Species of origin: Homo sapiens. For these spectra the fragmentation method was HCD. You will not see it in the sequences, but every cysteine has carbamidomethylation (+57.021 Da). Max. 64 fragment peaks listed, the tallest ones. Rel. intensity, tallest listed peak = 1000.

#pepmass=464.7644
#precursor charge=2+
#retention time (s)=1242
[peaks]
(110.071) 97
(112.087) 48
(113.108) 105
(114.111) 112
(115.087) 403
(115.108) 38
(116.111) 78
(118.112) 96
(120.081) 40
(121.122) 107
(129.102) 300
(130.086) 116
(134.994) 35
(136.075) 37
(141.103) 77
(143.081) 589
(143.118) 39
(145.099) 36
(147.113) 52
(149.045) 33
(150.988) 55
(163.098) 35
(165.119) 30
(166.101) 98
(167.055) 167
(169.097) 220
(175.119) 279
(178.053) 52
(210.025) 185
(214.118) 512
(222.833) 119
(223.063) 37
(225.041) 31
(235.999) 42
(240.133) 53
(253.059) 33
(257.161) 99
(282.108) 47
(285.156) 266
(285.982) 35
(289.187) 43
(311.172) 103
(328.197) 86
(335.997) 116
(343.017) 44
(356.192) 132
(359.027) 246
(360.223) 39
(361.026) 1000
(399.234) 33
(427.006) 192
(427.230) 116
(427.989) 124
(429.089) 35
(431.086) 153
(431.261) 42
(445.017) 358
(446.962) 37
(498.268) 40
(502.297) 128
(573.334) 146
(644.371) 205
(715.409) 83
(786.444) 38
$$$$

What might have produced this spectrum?
* [Carbamyl]-VAAAAAAAAAK - secure

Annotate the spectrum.
* 147.11 = y1 +K
* 289.19 = y3 +AA
* 360.22 = y4 +A
* 431.26 = y5 +A
* 502.30 = y6 +A
* 573.33 = y7 +A
* 644.37 = y8 +A
* 715.41 = y9 +A
* 786.44 = y10 +A
* 143.08 = b1 +[Carbamyl]-V
* 214.12 = b2 +A
* 285.16 = b3 +A
* 356.19 = b4 +A
* 427.23 = b5 +A
* 498.27 = b6 +A
* 129.10 = y1-H2O
* 130.09 = y1-NH3
* 115.09 = a1
* 257.16 = a3
* 328.20 = a4
* 399.23 = a5

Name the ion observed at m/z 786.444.
Ion y10 is the peak at m/z 786.444: the last 10 residues (AAAAAAAAAK), charge 1+.

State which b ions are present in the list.
b1, b2, b3, b4, b5 and b6.

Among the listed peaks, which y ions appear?
y1, y3, y4, y5, y6, y7, y8, y9 and y10.

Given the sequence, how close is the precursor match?
A theoretical m/z of 464.7642 puts the error at +0.5 ppm.